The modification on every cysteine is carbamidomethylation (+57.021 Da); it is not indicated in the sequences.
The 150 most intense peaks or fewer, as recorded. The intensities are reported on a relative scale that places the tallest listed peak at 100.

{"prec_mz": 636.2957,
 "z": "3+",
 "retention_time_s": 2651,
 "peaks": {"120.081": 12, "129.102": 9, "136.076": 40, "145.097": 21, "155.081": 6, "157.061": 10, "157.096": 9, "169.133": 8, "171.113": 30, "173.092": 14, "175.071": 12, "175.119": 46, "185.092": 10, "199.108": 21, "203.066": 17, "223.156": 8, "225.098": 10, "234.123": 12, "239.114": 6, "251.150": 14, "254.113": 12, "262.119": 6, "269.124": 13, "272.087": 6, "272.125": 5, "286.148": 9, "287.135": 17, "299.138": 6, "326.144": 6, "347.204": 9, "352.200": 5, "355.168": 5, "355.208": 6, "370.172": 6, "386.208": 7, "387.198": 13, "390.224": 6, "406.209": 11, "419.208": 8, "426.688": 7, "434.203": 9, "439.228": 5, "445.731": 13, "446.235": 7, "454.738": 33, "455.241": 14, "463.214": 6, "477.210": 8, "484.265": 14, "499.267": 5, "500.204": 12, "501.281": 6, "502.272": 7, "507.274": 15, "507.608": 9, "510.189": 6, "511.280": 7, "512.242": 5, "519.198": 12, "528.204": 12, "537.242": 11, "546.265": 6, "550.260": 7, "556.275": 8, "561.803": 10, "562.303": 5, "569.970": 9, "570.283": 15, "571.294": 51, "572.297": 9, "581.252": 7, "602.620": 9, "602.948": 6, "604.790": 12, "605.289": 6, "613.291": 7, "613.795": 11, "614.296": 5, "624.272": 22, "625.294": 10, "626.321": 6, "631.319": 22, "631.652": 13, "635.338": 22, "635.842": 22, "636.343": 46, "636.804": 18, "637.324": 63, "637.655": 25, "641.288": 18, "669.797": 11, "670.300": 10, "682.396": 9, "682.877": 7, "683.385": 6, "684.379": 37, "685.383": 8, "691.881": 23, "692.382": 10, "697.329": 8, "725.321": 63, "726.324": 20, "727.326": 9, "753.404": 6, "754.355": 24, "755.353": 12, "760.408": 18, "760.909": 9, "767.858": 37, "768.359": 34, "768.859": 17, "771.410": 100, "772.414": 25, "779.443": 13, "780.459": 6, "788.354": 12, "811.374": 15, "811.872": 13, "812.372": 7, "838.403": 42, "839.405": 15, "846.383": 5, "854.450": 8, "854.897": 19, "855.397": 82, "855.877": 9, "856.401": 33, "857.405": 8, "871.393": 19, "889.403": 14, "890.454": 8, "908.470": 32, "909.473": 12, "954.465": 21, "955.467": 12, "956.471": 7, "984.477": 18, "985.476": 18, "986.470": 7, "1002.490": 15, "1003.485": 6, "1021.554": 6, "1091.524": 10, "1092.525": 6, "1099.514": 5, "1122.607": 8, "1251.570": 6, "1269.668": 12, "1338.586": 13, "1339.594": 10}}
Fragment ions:
- y7, 855.397
- y1, 175.119
- imm Y, 136.076
- y13++, 767.858
- y13++ M+1, 768.359
- y7 M+1, 856.401
- a2, 171.113
- y6, 754.355
- y8, 954.465
- b2, 199.108
- y15++, 854.897
- y13++ M+2, 768.859
- y14++, 811.374
- y3, 387.198
- y14++ M+1, 811.872
- y11, 1338.586
- internal PSS-H2O, 254.113
- y8 M+1, 955.467
- y6 M+1, 755.353
- imm F, 120.081
- y11++, 669.797
- y11++ M+1, 670.300
- y9, 1091.524
- y11 M+1, 1339.594
- y5, 697.329
- y7 M+2, 857.405
- b9++, 477.210
- y4, 550.260
- y14++ M+2, 812.372
- internal PVSCH, 581.252
- y8 M+2, 956.471
- y3-NH3, 370.172
- y9 M+1, 1092.525
- y9++, 546.265
- internal PSS, 272.125
- y15-NH3++, 846.383
Proposed peptide: TPSSPVSCHVTGFYPDR, probability 0.99
Modifications: only the fixed ones; Formula: C83H123N23O27S; Precursor mass error: -1.4 ppm; Share of listed intensity explained: 28%; Cleavages seen: 12 of 16; Species: Dicentrarchus labrax; Neutral mass: 1905.865 Da

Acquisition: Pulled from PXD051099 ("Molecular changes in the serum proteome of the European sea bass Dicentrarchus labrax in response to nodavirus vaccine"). organism=Dicentrarchus labrax. Experimental condition: material: blood serum. Protein cleavage by trypsin. Note that the instrument was Orbitrap Exploris 480.